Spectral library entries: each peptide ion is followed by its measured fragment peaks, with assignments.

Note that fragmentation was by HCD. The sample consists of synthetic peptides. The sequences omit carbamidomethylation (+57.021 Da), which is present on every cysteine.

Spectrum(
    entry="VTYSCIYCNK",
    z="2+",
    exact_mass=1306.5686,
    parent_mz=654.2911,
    msms=[(645.79, 100), (1107.46, 99, "y8"), (944.40, 80, "y7"), (173.13, 69, "a2"), (554.23, 66, "y8²⁺"), (626.33, 59), (201.12, 54, "b2"), (136.08, 50, "Imm-Y"), (644.81, 44), (584.25, 42, "y4"), (625.83, 42), (857.36, 39, "y6"), (421.19, 37, "y3"), (346.18, 37, "b3-H2O"), (636.28, 32), (1208.51, 30, "y9"), (609.31, 28), (590.29, 28), (697.34, 28, "y5"), (489.21, 28), (178.21, 25), (616.82, 23), (565.27, 23), (147.42, 22), (454.23, 21), (686.06, 19), (504.77, 19), (261.16, 19, "y2"), (425.21, 18), (1029.54, 17), (769.29, 17), (147.41, 17), (604.76, 17, "y9²⁺"), (237.67, 17), (147.40, 16), (270.19, 16), (212.31, 16), (417.25, 16), (890.46, 16), (215.14, 16), (453.25, 16), (1264.20, 16), (631.74, 16), (175.12, 16), (417.62, 16), (129.10, 15, "y1-H2O"), (761.17, 15), (605.82, 15), (1158.67, 15), (1235.58, 15), (412.16, 15), (963.98, 15), (634.22, 15), (536.99, 14), (390.08, 14), (430.23, 14), (1104.92, 14), (249.32, 14), (643.55, 14), (352.15, 14, "internal-TYS"), (1196.42, 14), (264.77, 14), (481.43, 14), (147.40, 14)]
)
Probability correct: 99%

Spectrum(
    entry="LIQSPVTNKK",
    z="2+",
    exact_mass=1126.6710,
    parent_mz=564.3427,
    msms=[(901.51, 100, "y8"), (451.26, 95, "y8²⁺"), (199.18, 90, "a2"), (773.45, 84, "y7"), (686.42, 65, "y6"), (227.18, 59, "b2"), (442.75, 53, "y8-NH3²⁺"), (442.25, 42, "y8-H2O²⁺"), (355.23, 39, "b3"), (507.80, 34, "y9²⁺"), (555.34, 33, "precursor-H2O²⁺"), (884.48, 28, "y8-NH3"), (216.10, 9, "internal-QS"), (490.30, 9, "y4"), (883.50, 8, "y8-H2O"), (147.11, 7, "y1"), (556.33, 7), (546.82, 5), (357.18, 5), (433.74, 4), (638.39, 4, "b6"), (981.57, 4, "b9"), (101.07, 4, "Imm-Q"), (512.79, 3), (242.15, 3, "internal-IQ"), (382.14, 3), (433.25, 3), (389.25, 3, "y3"), (498.80, 3, "y9-H2O²⁺"), (424.25, 3, "b4-H2O"), (540.32, 3, "internal-PVTNK"), (198.09, 3, "internal-QS-H2O"), (275.21, 3, "y2"), (129.10, 3, "y1-H2O"), (397.24, 3), (755.44, 3, "y7-H2O"), (500.29, 3), (589.37, 2, "y5"), (927.43, 2), (495.23, 2), (627.35, 2), (1014.59, 2, "y9"), (500.25, 2), (756.43, 2, "y7-NH3"), (542.33, 2), (999.58, 2), (343.71, 2, "y6²⁺"), (200.10, 2), (853.48, 2, "b8"), (327.24, 2, "a3"), (414.27, 2), (866.47, 2), (175.12, 2), (568.11, 1), (668.41, 1, "y6-H2O"), (183.11, 1), (188.10, 1, "internal-QS-CO"), (311.11, 1), (270.14, 1), (130.09, 1, "y1-NH3"), (412.22, 1, "internal-QSPV"), (560.60, 1), (329.18, 1, "internal-IQS"), (669.39, 1, "y6-NH3")]
)
Probability correct: 99%

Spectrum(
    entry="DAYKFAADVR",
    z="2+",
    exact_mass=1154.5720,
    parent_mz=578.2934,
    msms=[(274.19, 100, "y2"), (882.40, 64, "b8"), (678.36, 25, "y6"), (569.78, 14, "precursor-NH3²⁺"), (485.26, 12, "y8²⁺"), (531.29, 10, "y5"), (520.78, 10, "y9²⁺"), (129.10, 8), (403.73, 8, "y7²⁺"), (569.29, 7, "precursor-H2O²⁺"), (625.30, 6, "b5"), (806.45, 6, "y7"), (136.08, 6, "Imm-Y"), (350.13, 6, "b3"), (696.34, 5, "b6"), (292.17, 5, "internal-YK"), (478.23, 3, "b4"), (533.27, 3), (460.26, 3, "y4"), (503.26, 2), (767.37, 2, "b7"), (374.21, 2), (187.07, 2, "b2"), (175.12, 2, "y1"), (261.13, 2), (555.80, 2), (318.16, 1), (389.21, 1, "y3"), (607.29, 1, "b5-H2O"), (969.52, 1, "y8"), (366.17, 1), (864.39, 1, "b8-H2O"), (245.11, 1)]
)
Probability correct: 99%

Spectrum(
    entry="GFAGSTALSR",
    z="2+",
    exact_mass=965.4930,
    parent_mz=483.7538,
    msms=[(762.41, 100, "y8"), (691.37, 85, "y7"), (177.10, 75, "a2"), (205.10, 69, "b2"), (715.40, 67), (251.15, 54), (223.16, 27), (634.35, 24, "y6"), (276.13, 23, "b3"), (547.32, 22, "y5"), (474.75, 19, "precursor-H2O²⁺"), (446.27, 15, "y4"), (372.70, 14, "y8-H2O²⁺"), (218.15, 11), (120.08, 11, "Imm-F"), (363.70, 8), (375.24, 8, "y3"), (744.40, 7, "y8-H2O"), (748.40, 7), (333.16, 7, "b4"), (381.71, 6, "y8²⁺"), (262.15, 6, "y2"), (673.36, 5, "y7-H2O"), (308.67, 5, "y6-H2O²⁺"), (110.07, 5), (498.26, 5), (797.38, 4), (828.48, 4), (231.11, 4), (668.34, 4), (305.16, 4, "a4"), (143.12, 3), (147.11, 3), (392.19, 3, "a5"), (451.22, 3), (707.38, 3), (455.24, 3, "y9²⁺"), (420.19, 3, "b5"), (465.74, 3), (598.33, 3), (402.18, 3, "b5-H2O"), (726.39, 2), (175.12, 2, "y1"), (171.11, 2), (265.12, 2), (129.10, 2), (219.11, 2, "internal-FA"), (299.67, 2), (261.09, 2), (288.13, 2), (138.07, 2), (655.35, 2), (374.18, 2), (697.39, 2), (317.68, 2, "y6²⁺"), (371.19, 2), (503.23, 2, "b6-H2O"), (819.43, 2), (129.07, 2, "internal-AG"), (262.12, 1), (581.30, 1), (836.43, 1), (381.18, 1), (337.19, 1, "y7-H2O²⁺")]
)
Probability correct: 99%